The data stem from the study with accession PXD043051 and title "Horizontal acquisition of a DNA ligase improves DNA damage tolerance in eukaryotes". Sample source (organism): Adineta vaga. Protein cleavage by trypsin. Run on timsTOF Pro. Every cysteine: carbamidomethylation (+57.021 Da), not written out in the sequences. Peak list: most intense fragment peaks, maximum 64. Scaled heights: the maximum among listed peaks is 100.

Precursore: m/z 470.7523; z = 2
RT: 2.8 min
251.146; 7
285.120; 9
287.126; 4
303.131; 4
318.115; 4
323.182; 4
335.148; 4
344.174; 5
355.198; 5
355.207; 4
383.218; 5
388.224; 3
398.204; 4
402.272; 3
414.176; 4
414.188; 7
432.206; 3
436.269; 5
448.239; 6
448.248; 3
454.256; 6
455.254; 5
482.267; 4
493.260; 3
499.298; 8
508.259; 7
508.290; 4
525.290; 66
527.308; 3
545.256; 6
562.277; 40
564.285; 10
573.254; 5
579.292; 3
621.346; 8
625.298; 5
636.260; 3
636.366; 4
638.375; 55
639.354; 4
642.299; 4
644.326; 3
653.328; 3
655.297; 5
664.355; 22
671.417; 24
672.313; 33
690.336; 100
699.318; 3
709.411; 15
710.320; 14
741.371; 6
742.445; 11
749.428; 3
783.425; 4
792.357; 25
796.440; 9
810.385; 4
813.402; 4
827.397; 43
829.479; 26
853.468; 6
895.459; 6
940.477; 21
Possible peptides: {"SGSALAAAHR": "65%", "SGSAIAAAHR": "35%"}
Measured neutral mass: 939.490 Da
Assigned peaks (first sequence):
| m/z | ion |
|---|---|
| 383.22 | y3 |
| 454.26 | y4 |
| 525.29 | y5 |
| 638.38 | y6 |
| 709.41 | y7 |
| 355.21 | y7^2 |
| 796.44 | y8 |
| 853.47 | y9 |
| 303.13 | b4 |
| 508.26 | y5-NH3 |
| 621.35 | y6-NH3 |
| 285.12 | b4-H2O |
| 398.20 | b5-H2O |